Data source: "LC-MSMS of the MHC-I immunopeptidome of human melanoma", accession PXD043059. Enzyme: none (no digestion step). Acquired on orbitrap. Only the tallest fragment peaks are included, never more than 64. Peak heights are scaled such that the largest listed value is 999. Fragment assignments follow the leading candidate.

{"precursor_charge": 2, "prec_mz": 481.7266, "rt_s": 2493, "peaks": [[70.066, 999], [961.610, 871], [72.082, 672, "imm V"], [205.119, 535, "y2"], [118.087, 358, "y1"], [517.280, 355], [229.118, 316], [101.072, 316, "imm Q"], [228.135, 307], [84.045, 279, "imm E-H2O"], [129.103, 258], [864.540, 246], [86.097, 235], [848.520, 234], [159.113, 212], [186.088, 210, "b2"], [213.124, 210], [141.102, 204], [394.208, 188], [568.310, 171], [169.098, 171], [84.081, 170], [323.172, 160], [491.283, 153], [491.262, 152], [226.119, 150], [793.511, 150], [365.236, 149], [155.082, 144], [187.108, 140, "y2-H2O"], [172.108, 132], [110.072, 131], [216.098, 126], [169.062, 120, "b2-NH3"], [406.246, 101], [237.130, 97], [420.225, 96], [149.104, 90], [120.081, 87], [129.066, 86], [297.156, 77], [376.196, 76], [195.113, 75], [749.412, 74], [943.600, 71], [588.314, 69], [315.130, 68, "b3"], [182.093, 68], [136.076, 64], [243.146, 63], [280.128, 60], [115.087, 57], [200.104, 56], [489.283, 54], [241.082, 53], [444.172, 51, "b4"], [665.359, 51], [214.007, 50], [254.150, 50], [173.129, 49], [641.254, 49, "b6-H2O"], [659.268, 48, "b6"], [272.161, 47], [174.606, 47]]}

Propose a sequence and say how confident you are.
GQEESQVSV (very high)